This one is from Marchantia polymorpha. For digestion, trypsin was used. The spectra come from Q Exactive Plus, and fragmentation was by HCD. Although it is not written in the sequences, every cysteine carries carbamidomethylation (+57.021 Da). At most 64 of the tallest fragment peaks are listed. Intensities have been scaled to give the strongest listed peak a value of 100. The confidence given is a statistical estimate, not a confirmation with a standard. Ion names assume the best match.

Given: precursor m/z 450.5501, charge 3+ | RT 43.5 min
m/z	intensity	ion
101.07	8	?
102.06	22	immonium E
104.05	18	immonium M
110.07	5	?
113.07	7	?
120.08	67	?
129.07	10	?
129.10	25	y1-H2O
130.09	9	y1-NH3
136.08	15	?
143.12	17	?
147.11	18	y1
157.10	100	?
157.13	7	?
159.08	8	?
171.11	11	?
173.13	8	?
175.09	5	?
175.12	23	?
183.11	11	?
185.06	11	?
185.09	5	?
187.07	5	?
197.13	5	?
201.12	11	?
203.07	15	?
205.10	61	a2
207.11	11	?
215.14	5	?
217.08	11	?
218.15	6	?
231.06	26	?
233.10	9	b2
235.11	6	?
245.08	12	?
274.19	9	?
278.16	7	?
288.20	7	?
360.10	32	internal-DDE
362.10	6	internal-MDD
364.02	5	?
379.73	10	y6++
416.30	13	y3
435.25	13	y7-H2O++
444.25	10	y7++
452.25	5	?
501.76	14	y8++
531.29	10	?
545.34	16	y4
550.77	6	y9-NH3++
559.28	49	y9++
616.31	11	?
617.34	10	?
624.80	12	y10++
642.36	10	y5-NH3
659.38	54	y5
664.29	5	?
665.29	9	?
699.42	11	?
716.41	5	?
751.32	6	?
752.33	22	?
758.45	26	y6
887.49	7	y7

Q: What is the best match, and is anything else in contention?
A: TMDDEVNELRK
Estimated confidence: 0.99

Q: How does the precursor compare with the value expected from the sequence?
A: The calculated value is m/z 450.5504, and the resulting error is -0.6 ppm.

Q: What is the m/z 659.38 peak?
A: At m/z 659.38 the ion is y5, which denotes the last 5 residues (NELRK), charge 1+.

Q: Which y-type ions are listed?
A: y1, y3, y4, y5, y6, y7, y8, y9 and y10.

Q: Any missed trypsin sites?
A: Yes, 1: after R10.